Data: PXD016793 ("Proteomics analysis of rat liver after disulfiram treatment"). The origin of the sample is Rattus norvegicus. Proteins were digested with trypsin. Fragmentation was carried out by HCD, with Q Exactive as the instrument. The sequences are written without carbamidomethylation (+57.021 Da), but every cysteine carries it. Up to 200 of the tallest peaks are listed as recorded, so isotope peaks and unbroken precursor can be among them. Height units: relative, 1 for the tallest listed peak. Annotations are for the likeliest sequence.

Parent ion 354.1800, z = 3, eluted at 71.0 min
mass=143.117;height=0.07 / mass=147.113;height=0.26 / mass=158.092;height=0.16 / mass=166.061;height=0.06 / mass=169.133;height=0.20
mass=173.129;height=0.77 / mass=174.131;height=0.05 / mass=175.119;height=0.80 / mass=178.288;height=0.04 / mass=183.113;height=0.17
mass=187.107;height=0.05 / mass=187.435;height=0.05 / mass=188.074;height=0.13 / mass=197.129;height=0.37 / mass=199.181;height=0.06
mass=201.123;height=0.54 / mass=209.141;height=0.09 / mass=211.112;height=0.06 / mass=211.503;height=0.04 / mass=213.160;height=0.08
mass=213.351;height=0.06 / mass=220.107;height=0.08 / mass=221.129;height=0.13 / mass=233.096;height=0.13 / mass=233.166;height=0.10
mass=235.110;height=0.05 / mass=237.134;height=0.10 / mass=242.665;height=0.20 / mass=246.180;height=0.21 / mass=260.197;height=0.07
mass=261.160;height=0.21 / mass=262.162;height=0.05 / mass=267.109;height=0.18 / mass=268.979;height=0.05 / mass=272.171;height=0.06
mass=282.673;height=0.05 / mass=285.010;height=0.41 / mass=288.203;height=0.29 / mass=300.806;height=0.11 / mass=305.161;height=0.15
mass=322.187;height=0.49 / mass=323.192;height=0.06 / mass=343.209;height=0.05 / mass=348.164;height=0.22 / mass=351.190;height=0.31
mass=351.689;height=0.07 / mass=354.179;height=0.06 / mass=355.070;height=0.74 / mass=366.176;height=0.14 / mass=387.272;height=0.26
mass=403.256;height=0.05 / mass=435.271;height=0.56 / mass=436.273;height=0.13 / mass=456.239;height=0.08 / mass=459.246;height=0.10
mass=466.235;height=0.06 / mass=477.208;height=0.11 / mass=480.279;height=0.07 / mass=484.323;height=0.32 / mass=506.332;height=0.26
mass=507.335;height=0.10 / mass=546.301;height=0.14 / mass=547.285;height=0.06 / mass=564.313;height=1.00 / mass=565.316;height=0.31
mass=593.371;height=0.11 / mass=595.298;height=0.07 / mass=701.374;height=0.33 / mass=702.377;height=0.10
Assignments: y1 +R at 175.119, y2 +F at 322.187, y3 +L at 435.271, y4 +E at 564.313, y5 +H at 701.374, y5++ at 351.190, y1-NH3 at 158.092, y2-NH3 at 305.161, y4-H2O at 546.301, y4-NH3 at 547.285, y7-H2O++ at 456.239, a2 at 233.096, prec+++ at 354.179, int(EVH-H2O) at 348.164, int(EVH) at 366.176, y2 iso1 at 323.192, y5++ iso1 at 351.689, y3 iso1 at 436.273, y4 iso1 at 565.316, y5 iso1 at 702.377
Best match: MEVHELFR, probability 99%
Modifications: none
Elemental formula: C47H73N13O13S
Calculated mass: 1059.5172 Da
Error: +1.0 ppm
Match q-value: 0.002
Protein's organism: Rattus norvegicus